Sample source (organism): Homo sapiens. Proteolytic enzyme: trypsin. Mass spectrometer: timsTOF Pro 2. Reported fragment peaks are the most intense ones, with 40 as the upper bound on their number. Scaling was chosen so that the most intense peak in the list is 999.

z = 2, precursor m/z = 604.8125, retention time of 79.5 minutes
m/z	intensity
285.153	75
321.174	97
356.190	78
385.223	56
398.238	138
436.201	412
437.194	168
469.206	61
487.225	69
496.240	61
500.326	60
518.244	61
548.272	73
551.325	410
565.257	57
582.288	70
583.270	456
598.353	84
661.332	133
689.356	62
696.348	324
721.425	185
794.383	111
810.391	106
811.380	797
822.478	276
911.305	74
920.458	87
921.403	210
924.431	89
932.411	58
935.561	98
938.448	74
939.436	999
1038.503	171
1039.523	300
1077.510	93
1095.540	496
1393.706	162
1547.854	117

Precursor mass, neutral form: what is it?
1207.610 Da, obtained as 2 × (m/z − 1.00728).

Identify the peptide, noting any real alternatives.
LGVQDLFN(deam)SSK
Reliability: 99%

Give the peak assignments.
ion	m/z
internal GVQ	285.153
y3	321.174
b4	398.238
y4	436.201
b5-NH3	496.240
y10++	548.272
y5-H2O	565.257
y5	583.270
y6	696.348
y7	811.380
y8	939.436
y9	1038.503
y10-H2O	1077.510

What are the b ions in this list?
b4.

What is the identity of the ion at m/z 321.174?
Identity of m/z 321.174: y3 - the last 3 residues (SSK), charge 1+.